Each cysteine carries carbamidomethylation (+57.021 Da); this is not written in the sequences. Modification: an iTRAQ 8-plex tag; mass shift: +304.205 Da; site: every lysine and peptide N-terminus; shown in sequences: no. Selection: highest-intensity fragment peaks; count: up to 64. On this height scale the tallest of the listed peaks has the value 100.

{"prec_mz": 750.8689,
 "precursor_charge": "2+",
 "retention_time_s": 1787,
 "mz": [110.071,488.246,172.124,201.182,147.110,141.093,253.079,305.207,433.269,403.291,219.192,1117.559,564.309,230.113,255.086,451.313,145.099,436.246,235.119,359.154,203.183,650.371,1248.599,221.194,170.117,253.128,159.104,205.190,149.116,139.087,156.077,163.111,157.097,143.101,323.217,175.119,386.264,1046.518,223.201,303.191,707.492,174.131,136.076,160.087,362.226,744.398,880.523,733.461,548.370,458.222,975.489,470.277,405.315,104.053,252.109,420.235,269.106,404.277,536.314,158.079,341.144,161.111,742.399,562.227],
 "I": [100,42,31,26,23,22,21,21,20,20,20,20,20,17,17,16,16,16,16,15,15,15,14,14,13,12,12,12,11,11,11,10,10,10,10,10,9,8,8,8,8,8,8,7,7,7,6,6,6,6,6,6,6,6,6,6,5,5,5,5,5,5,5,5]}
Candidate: QMPENAAAMHP
Chance of being right: 0.75
Other contenders: none
Observed mass: 1499.723 Da
Interpreted peaks: 104.053 [M immonium] | 110.071 [H immonium] | 235.119 [y2-H2O] | 253.128 [y2] | 341.144 [int. PEN] | 433.269 [b1] | 536.314 [a2] | 564.309 [b2] | 975.489 [b6] | 1046.518 [b7] | 1117.559 [b8] | 1248.599 [b9]

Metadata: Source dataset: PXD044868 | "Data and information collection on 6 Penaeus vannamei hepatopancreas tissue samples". The sample was sourced from Penaeus vannamei. Sample details: material: hepatopancreas; treatment: white spot syndrome virus infection; time: 12 h post infection. Cleaved with trypsin. Mass spectrometer used: Q Exactive HF.